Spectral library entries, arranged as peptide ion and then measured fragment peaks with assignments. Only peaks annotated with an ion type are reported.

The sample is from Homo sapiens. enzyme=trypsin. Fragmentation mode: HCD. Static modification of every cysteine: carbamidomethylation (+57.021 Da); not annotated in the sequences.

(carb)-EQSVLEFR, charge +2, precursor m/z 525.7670
Mz 101.072 Int 24 imm(Q), Mz 102.056 Int 29 imm(E), Mz 112.087 Int 2 imm(R-NH3), Mz 120.081 Int 7 imm(F),
Mz 145.062 Int 20 a1, Mz 157.109 Int 1 y1-H2O, Mz 158.093 Int 7 y1-NH3, Mz 159.114 Int 15 int. SV-CO,
Mz 173.057 Int 34 b1, Mz 175.120 Int 25 y1, Mz 187.109 Int 8 int. SV, Mz 188.103 Int 1 int. QS-CO,
Mz 198.088 Int 16 int. QS-H2O, Mz 215.140 Int 2 int. LE-CO, Mz 216.099 Int 4 int. QS, Mz 243.136 Int 7 int. LE,
Mz 273.120 Int 2 a2, Mz 282.662 Int 1 y4++, Mz 284.090 Int 2 b2-NH3, Mz 297.158 Int 5 int. QSV-H2O,
Mz 300.193 Int 3 int. SVL, Mz 301.116 Int 9 b2, Mz 305.163 Int 17 y2-NH3, Mz 315.169 Int 1 int. QSV,
Mz 322.189 Int 67 y2, Mz 370.138 Int 24 b3-H2O, Mz 371.122 Int 1 b3-NH3, Mz 388.148 Int 4 b3,
Mz 429.237 Int 2 int. SVLE, Mz 430.737 Int 16 y7-H2O++, Mz 433.222 Int 4 y3-H2O, Mz 434.206 Int 5 y3-NH3,
Mz 451.233 Int 36 y3, Mz 469.206 Int 4 b4-H2O, Mz 546.307 Int 2 y4-H2O, Mz 547.292 Int 6 y4-NH3,
Mz 564.318 Int 100 y4, Mz 663.387 Int 36 y5, Mz 732.410 Int 5 y6-H2O, Mz 733.392 Int 2 y6-NH3,
Mz 750.420 Int 86 y6, Mz 860.470 Int 6 y7-H2O, Mz 861.454 Int 13 y7-NH3, Mz 878.479 Int 26 y7
Estimated probability: 0.99